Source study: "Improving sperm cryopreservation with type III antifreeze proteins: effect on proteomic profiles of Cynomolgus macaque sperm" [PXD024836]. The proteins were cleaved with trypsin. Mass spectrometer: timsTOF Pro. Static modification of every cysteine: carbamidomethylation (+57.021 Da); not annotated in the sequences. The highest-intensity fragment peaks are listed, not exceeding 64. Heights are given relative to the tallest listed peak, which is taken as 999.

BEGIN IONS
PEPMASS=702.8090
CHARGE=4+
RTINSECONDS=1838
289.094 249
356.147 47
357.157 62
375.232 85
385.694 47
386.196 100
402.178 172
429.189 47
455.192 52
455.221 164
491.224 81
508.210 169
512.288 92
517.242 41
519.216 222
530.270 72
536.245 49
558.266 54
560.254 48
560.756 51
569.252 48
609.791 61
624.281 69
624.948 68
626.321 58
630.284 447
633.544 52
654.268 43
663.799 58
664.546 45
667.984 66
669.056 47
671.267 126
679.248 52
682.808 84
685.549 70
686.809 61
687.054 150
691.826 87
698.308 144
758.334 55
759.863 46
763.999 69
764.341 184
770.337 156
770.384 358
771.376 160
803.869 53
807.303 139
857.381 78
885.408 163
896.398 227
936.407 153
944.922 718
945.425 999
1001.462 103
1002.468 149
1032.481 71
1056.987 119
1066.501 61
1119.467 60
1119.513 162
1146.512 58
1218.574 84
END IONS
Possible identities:
#1 ASGM[Oxidation]GVCQLPGESHYVSFDGSNHSIR	99%
Modifications: oxidation on M4; Molecular formula: C117H178N36O41S2; Share of listed intensity explained: 73%; Observed mass: 2807.207 Da; Order not shown by the fragments: A1-V6, G11-Y15, G20-N22, S24-R26
Fragment assignments:
289.094	CQ internal
375.232	y_3
385.694	y_7^2+
402.178	CQL internal
455.221	b_6-CH4SO
491.224	a_6
508.210	PGESH internal
512.288	y_4
519.216	b_6
560.254	y_10^2+
560.756	y_10^2+ iso1
609.791	y_11^2+
630.284	y_17^3+
667.984	y_18^3+
671.267	PGESHY internal
679.248	b_7
682.808	y_12-NH3^2+
686.809	precursor-CH4SO^4+
687.054	precursor-CH4SO^4+ iso1
698.308	precursor-H2O^4+
763.999	y_20^3+
770.384	y_7
807.303	b_8
885.408	y_8
896.398	y_16^2+
936.407	y_17-NH3^2+
944.922	y_17^2+
945.425	y_17^2+ iso1
1001.462	y_18^2+
1032.481	y_9
1056.987	y_19-NH3^2+
1119.513	y_10
1218.574	y_11